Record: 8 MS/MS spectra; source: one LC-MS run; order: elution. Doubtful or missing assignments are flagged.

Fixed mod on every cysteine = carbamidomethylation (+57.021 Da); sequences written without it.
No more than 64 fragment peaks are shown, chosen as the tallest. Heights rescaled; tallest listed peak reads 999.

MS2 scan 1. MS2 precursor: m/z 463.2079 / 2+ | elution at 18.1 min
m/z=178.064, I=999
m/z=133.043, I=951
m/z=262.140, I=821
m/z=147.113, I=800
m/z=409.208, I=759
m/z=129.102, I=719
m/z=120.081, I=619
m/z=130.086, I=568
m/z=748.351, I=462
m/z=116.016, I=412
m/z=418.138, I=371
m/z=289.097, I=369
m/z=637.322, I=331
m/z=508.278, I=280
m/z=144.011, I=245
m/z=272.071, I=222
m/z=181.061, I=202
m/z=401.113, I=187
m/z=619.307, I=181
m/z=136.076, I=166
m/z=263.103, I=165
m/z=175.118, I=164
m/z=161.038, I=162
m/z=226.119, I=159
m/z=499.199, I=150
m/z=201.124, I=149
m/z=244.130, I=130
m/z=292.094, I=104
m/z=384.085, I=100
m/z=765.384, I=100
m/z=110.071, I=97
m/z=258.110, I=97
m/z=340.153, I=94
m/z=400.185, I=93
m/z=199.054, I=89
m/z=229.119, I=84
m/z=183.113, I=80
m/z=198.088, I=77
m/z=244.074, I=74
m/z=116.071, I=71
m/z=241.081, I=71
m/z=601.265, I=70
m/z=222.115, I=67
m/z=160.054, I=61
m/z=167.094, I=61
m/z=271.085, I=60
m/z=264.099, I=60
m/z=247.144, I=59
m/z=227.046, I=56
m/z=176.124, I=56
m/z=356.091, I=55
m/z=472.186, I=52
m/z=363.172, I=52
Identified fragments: 147.11: y_1 +K; 262.14: y_2 +D; 409.21: y_3 +F; 508.28: y_4 +V; 637.32: y_5 +E; 765.38: y_6 +Q; 289.10: b_2 +CQ; 418.14: b_3 +E; 129.10: y_1-H2O; 130.09: y_1-NH3; 244.13: y_2-H2O; 619.31: y_5-H2O; 748.35: y_6-NH3; 271.09: b_2-H2O; 272.07: b_2-NH3; 401.11: b_3-NH3; 499.20: b_4-H2O; 133.04: a_1; 201.12: internal EV-CO; 229.12: internal EV; 247.14: internal VF; 258.11: internal QE; 263.10: internal FD; 120.08: F immonium
Top hit: CQEVFDK (confident)
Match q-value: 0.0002

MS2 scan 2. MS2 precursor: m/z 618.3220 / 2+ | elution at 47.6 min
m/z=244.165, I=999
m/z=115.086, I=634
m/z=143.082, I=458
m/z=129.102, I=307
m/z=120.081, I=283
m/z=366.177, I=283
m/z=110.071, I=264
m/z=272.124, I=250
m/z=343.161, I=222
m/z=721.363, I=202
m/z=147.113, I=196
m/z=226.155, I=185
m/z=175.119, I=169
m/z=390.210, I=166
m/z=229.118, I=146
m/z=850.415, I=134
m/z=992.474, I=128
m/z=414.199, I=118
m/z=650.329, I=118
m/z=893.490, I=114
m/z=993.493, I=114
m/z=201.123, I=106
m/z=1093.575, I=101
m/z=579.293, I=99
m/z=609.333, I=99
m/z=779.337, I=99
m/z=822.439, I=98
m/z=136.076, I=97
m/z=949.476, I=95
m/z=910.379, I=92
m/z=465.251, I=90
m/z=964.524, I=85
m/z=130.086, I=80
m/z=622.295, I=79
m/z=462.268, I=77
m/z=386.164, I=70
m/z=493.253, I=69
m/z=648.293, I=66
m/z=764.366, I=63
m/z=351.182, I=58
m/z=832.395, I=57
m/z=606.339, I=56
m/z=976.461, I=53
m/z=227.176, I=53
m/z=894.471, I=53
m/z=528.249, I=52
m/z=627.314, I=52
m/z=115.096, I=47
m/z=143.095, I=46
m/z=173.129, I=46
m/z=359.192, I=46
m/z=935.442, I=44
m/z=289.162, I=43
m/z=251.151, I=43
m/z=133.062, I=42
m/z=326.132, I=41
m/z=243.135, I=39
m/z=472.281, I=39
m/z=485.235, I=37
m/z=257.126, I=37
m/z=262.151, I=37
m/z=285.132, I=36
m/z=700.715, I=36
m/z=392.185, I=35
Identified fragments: 147.11: y_1 +K; 244.17: y_2 +P; 359.19: y_3 +D; 472.28: y_4 +I; 609.33: y_5 +H; 822.44: y_7 +NV; 893.49: y_8 +A; 964.52: y_9 +A; 1093.58: y_10 +E; 143.08: b_1 +[+43.0058]-V; 272.12: b_2 +E; 343.16: b_3 +A; 414.20: b_4 +A; 528.25: b_5 +N; 627.31: b_6 +V; 764.37: b_7 +H; 992.47: b_9 +ID; 129.10: y_1-H2O; 130.09: y_1-NH3; 226.16: y_2-H2O; 115.09: a_1; 201.12: internal ID-CO; 229.12: internal ID; 251.15: internal HI; 257.13: internal AAN; 366.18: internal HID; 386.16: internal EAAN; 110.07: H immonium
Top hit: [+43.0058]-VEAANVHIDPK (fairly confident)
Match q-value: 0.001

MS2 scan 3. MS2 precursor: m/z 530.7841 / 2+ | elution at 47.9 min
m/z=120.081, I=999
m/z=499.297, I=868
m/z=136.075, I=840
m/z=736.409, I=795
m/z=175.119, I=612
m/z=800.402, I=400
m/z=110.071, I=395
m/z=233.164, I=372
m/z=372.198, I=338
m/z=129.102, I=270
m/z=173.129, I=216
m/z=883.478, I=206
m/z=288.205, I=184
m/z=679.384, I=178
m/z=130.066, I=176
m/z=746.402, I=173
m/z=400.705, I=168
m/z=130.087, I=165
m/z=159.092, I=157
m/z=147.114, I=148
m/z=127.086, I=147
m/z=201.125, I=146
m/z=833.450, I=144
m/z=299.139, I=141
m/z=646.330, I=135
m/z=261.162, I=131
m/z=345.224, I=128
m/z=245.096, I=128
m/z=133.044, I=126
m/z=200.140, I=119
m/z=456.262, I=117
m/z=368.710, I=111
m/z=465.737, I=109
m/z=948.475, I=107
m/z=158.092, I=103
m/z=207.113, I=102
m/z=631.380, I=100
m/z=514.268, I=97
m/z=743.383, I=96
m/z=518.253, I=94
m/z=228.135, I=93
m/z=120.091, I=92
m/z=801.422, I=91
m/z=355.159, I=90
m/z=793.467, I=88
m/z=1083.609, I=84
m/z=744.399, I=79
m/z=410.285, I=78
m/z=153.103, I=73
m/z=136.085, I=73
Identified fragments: 175.12: y_1 +R; 288.21: y_2 +L; 499.30: y_4 +PN; 646.33: y_5 +M[+15.9949]; 743.38: y_6 +P; 372.20: y_6 2+; 800.40: y_7 +G; 400.71: y_7 2+; 261.16: b_2 +IF; 158.09: y_1-NH3; 679.38: y_6-CH4SO; 736.41: y_7-CH4SO; 368.71: y_7-CH4SO 2+; 883.48: y_8-CH4SO; 465.74: y_8-NH3 2+; 233.16: a_2; 200.14: internal NL-CO; 228.14: internal NL; 245.10: internal PM[+15.9949]; 120.08: F immonium
Top hit: IFGPM[+15.9949]PNLR (confident)
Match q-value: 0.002

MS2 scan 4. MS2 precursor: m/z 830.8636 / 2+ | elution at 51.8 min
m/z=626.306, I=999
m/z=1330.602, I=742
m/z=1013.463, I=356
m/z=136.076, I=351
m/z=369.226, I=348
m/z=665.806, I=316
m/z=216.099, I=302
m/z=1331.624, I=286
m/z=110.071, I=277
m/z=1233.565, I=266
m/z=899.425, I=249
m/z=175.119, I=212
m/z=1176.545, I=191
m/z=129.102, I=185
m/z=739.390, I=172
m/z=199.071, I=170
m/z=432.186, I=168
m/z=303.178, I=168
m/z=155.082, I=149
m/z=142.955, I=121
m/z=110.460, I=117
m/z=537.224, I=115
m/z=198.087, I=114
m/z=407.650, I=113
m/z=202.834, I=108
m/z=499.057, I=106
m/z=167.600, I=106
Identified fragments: 175.12: y_1 +R; 369.23: y_3 +PP; 626.31: y_5 +PC; 739.39: y_6 +L; 899.43: y_7 +C; 1013.46: y_8 +N; 1176.55: y_9 +Y; 1233.57: y_10 +G; 1330.60: y_11 +P; 665.81: y_11 2+; 216.10: b_2 +NT; 198.09: b_2-H2O; 199.07: b_2-NH3; 155.08: internal PG; 432.19: internal PGYN; 136.08: Y immonium
Top hit: NTDPGYNCLPCPPR (confident)
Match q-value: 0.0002

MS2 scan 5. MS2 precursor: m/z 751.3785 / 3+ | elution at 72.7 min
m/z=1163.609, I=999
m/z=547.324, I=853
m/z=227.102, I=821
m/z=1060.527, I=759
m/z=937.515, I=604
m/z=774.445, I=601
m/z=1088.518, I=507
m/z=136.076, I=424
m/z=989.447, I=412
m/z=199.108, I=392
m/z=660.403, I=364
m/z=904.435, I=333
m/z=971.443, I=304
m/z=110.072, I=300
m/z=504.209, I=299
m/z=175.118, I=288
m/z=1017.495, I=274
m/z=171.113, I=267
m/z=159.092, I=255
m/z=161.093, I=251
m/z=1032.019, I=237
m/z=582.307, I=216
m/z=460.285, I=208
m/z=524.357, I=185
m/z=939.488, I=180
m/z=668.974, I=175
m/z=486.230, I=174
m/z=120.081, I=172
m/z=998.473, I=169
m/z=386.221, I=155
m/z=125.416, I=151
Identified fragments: 175.12: y_1 +R; 460.29: y_4 +ITA; 547.32: y_5 +S; 660.40: y_6 +L; 774.45: y_7 +N; 937.52: y_8 +Y; 1163.61: y_10 +PE; 582.31: y_10 2+; 1032.02: y_18 2+; 989.45: b_9; 1088.52: b_10 +V; 971.44: b_9-H2O; 486.23: b_9-H2O 2+; 161.09: a_2; 1060.53: a_10; 199.11: internal PE-CO; 227.10: internal PE; 504.21: internal PEYN; 136.08: Y immonium
Top hit: TSADLDRETVPEYNLSITAR picked at isotope +1 (fairly confident)
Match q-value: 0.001

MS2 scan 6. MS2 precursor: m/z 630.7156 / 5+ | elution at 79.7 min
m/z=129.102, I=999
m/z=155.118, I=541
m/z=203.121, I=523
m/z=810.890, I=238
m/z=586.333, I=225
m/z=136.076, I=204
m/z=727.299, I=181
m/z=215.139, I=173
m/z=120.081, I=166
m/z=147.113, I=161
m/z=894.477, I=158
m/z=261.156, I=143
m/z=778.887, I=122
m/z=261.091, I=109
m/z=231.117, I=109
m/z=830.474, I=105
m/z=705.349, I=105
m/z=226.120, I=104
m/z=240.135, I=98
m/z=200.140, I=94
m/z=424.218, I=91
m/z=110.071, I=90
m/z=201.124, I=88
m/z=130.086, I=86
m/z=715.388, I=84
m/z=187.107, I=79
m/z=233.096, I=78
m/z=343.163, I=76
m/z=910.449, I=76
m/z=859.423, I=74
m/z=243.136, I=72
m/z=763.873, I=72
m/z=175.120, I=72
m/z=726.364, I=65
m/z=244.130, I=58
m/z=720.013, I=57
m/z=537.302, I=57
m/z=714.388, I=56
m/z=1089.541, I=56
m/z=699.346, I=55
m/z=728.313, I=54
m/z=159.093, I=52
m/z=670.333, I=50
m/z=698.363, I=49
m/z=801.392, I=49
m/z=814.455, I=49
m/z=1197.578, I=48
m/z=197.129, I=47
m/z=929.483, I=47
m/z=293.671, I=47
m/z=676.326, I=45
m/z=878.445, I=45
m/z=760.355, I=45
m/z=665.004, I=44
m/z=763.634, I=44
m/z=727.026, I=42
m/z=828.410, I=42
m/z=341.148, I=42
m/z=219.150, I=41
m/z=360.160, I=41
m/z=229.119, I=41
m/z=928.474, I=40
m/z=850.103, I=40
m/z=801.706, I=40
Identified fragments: 147.11: y_1 +K; 261.16: y_2 +N; 424.22: y_3 +Y; 537.30: y_4 +L; 894.48: y_7 +PM[+15.9949]L; 810.89: y_13 2+; 910.45: y_15 2+ +AK; 1089.54: y_19 2+; 850.10: y_22 3+ +KEI; 231.12: b_2 +VM; 360.16: b_3 +E; 859.42: b_7; 878.45: b_16 2+; 129.10: y_1-H2O; 130.09: y_1-NH3; 244.13: y_2-NH3; 830.47: y_7-CH4SO; 778.89: y_13-CH4SO 2+; 203.12: a_2; 727.30: internal PEDRND; 136.08: Y immonium
Top hit: VMELEKEIAN[+0.9840]ATAKPEDRNDPM[+15.9949]LLYNK (fairly confident); or VMELEKEIAN[+0.9840]ATAKPEDRNDP[+15.9949]MLLYNK (doubtful)
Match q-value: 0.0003

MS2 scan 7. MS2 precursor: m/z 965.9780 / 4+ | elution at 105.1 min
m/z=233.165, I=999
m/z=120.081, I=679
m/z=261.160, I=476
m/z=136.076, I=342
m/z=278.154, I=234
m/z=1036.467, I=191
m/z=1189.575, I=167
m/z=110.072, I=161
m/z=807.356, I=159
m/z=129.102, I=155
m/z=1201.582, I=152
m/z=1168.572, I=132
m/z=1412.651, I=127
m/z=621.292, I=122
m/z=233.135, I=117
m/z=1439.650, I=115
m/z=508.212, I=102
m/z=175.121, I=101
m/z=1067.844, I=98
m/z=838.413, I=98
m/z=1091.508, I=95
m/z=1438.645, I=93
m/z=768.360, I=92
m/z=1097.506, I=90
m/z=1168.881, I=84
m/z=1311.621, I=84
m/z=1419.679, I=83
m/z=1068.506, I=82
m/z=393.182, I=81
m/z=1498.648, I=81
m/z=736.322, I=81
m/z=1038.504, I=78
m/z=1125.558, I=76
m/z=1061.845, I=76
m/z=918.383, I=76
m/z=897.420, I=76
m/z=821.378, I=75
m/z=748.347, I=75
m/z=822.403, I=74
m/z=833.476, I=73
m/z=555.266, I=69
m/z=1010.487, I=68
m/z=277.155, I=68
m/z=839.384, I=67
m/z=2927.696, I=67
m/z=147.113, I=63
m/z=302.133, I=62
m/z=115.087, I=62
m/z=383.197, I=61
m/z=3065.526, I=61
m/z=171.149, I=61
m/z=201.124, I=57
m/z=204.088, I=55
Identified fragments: 147.11: y_1 +K; 278.15: y_2 +M; 393.18: y_3 +D; 508.21: y_4 +D; 621.29: y_5 +I; 736.32: y_6 +D; 807.36: y_7 +A; 1036.47: y_9 +TQ; 1412.65: y_12 +TQF; 261.16: b_2 +FI; 129.10: y_1-H2O; 918.38: y_8-NH3; 233.17: a_2; 201.12: internal VT; 277.16: internal YL; 302.13: internal TEA; 110.07: H immonium; 120.08: F immonium; 136.08: Y immonium
Top hit: FIVTEAPQHGYLLNLDKGNHSITQFTQADIDDMK picked at isotope +1 (tentative); or FIVTEAPQHGYLLNLDKGN[+0.9840]HSITQFTQADIDDMK (doubtful); or FIVTEAPQHGYLLN[+0.9840]LDKGNHSITQFTQADIDDMK (doubtful)

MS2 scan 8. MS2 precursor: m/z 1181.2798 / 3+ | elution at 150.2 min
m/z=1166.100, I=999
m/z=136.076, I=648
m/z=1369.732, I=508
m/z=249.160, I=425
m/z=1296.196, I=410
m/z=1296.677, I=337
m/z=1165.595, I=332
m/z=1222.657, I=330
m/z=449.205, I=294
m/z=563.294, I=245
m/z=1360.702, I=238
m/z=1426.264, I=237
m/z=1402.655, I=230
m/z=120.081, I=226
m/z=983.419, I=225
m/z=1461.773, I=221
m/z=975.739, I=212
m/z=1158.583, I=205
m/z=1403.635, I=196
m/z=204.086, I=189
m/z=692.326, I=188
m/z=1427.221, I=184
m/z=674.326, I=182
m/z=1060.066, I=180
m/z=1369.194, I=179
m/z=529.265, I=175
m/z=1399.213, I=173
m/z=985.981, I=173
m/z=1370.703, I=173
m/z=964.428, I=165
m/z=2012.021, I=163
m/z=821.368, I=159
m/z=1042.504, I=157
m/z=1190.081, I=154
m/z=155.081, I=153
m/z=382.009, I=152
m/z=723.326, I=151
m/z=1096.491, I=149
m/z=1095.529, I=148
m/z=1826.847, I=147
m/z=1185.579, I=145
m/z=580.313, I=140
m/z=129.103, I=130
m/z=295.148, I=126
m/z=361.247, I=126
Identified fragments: 361.25: y_3 +ITK; 1060.07: y_18 2+; 1166.10: y_20 2+ +PD; 1222.66: y_21 2+ +L; 1296.20: y_22 2+ +F; 1369.73: y_23 2+ +F; 1426.26: y_24 2+ +I; 1461.77: y_25 2+ +A; 129.10: y_1-H2O; 1360.70: y_23-H2O 2+; 674.33: b_7-NH3; 249.16: a_2; 295.15: internal FF; 120.08: F immonium; 136.08: Y immonium
Top hit: YLGNATAIFFLPDEGKLQHLEN[+0.9840]ELTHDIITK (tentative); or YLGNATAIFFLPDEGKLQ[+0.9840]HLENELTHDIITK (doubtful)

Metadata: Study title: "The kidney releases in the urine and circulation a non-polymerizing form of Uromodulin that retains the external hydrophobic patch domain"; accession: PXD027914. Sample: Homo sapiens. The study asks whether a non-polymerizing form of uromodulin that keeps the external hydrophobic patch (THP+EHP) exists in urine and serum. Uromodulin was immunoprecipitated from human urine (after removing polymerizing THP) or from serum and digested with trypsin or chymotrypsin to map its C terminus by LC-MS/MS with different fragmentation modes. Sample conditions: material: urine; method: Orbitrap Exploris 480, FAIMS 3 compensation voltages, 180 min gradient. The digesting enzyme was trypsin. The fragments were produced by HCD.